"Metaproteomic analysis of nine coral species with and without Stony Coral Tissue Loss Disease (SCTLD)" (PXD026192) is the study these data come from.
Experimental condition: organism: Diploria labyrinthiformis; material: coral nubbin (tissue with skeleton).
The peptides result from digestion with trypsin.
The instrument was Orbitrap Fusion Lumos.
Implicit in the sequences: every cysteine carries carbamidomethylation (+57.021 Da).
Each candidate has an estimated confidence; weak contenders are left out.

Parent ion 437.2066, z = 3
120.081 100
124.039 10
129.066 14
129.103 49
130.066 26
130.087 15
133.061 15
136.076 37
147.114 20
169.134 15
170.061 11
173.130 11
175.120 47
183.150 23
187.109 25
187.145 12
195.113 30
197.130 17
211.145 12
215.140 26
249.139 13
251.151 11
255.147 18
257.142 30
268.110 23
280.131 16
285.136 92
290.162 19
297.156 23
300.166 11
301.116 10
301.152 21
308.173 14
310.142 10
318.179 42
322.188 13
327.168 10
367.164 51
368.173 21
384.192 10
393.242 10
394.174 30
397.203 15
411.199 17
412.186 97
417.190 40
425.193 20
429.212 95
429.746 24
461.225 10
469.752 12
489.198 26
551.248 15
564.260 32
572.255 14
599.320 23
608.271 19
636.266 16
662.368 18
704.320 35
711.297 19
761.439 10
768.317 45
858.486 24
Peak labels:
120.081 → imm F
133.061 → y2
280.131 → y3
300.166 → b6++
301.116 → GDQ internal
301.152 → b3
411.199 → b4-H2O
412.186 → b4-NH3
417.190 → y4
429.212 → b4
489.198 → GM[Oxidation]FH internal
564.260 → y5
599.320 → b6
704.320 → y7-CH4SO
711.297 → y6
768.317 → y7
Peptide matches:
1. KGDQLGM[Oxidation]FHFGG [firm, 99%]
Modified residues: oxidation on M7 | Formula: C58H84N16O17S | Calculated monoisotopic mass: 1308.5921 Da | Cleavage: one end was not made by the enzyme | Residues whose order the peaks leave open: K1-D3